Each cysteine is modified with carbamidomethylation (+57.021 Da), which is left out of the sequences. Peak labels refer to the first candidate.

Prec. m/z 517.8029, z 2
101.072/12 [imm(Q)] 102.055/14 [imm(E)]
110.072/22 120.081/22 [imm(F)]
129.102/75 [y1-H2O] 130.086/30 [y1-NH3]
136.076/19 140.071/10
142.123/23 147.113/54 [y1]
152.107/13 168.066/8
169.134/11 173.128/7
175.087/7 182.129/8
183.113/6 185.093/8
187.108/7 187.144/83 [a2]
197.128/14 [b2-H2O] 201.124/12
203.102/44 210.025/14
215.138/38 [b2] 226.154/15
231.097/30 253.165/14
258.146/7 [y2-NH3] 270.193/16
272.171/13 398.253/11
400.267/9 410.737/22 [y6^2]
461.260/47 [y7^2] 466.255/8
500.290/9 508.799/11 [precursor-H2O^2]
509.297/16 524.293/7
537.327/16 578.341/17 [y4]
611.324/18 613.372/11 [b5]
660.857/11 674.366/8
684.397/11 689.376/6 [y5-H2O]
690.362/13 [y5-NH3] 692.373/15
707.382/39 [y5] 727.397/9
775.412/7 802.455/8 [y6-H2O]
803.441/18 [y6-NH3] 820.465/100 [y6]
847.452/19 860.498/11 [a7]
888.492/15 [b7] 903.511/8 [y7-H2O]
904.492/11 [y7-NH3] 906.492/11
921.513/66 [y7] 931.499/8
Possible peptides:
1. LTLERFQK | near certain
Calculated monoisotopic mass: 1033.5920 Da | Precursor mass error: -0.8 ppm | Bond coverage: 6 of 7 | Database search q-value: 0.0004 | Species: Homo sapiens | Measured neutral mass: 1033.591 Da

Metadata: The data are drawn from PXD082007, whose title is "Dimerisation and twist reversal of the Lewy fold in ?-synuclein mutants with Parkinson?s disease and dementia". Organism of origin: Homo sapiens. Recorded for this sample: material: brain; extract: sarkosyl-insoluble fraction; clinical group: Parkinson's disease; method: label-free LC-MS/MS, Q Exactive Plus. For digestion, trypsin was used. Fragmentation was carried out by HCD.